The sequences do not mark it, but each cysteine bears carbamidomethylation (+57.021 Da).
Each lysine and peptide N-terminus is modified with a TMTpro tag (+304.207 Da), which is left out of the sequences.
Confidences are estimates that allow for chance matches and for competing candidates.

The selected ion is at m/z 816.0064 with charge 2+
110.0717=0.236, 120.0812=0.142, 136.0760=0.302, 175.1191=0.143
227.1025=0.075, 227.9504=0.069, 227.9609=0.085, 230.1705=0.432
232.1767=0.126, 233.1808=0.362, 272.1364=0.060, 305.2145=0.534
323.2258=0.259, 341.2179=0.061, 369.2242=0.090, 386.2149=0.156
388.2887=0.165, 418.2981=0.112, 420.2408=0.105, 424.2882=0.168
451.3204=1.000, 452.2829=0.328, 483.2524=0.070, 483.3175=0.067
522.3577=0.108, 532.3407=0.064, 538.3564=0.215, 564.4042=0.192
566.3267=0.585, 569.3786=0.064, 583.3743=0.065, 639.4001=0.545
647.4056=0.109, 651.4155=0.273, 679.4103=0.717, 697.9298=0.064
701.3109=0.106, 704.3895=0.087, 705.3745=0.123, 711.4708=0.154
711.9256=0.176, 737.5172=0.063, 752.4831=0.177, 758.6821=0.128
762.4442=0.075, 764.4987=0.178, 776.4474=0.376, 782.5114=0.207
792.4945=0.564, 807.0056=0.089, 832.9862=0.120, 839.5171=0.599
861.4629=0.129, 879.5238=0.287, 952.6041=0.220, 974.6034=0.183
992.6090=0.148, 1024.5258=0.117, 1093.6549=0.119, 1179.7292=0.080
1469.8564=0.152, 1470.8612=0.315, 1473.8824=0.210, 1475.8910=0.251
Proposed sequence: FNLISLTSK (confidence 0.99)
Monoisotopic mass: 1629.9951 Da
Explained intensity: 53%
Backbone bonds with an ion: 8 of 8
Neutral mass: 1629.998 Da
Peak assignments: {"451.3204": "y1", "679.4103": "b3", "839.5171": "y5", "566.3267": "b2", "792.4945": "b4", "639.4001": "y3", "305.2145": "cleaved tag", "452.2829": "b1", "879.5238": "b5", "651.4155": "a3", "952.6041": "y6", "538.3564": "y2", "974.6034": "b6-H2O", "764.4987": "a4", "752.4831": "y4", "424.2882": "a1", "992.6090": "b6", "120.0812": "immonium F", "1093.6549": "b7", "807.0056": "precursor-H2O(2+)", "1179.7292": "y8", "341.2179": "int NLI"}

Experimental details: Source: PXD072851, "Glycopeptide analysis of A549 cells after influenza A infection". Sample conditions: organism: Homo sapiens; influenza A virus; strain: A549; material: cells; fraction: F14. Digestion: trypsin. The peptide ions were fragmented by HCD.